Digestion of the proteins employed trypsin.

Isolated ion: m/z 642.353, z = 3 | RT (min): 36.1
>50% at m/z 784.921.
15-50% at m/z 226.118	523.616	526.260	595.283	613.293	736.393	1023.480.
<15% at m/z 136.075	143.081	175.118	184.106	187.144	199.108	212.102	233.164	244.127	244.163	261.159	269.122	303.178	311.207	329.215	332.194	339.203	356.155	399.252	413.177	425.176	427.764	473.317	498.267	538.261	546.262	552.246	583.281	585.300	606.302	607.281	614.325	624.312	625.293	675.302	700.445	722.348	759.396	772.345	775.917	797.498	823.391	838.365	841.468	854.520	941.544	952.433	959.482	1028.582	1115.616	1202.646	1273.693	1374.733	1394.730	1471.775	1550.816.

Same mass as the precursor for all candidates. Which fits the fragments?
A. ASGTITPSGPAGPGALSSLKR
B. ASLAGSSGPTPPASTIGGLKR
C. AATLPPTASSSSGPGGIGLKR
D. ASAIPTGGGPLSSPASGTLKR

Final answer: C, AATLPPTASSSSGPGGIGLKR.

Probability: 0.99
Ions assigned: [(143.081, "b2"), (175.118, "y1"), (199.108, "int(PT)"), (212.102, "int(GPG)"), (226.118, "b3-H2O"), (244.127, "b3"), (269.122, "int(GPGG)"), (339.203, "b4-H2O"), (399.252, "y8^2+"), (427.764, "y9^2+"), (473.317, "y4"), (700.445, "y7"), (736.393, "y16^2+"), (775.917, "y17-H2O^2+"), (784.921, "y17^2+"), (797.498, "y8"), (841.468, "y18^2+"), (854.520, "y9"), (941.544, "y10"), (1028.582, "y11"), (1115.616, "y12"), (1202.646, "y13"), (1273.693, "y14"), (1374.733, "y15"), (1471.775, "y16"), (1550.816, "y17-H2O")]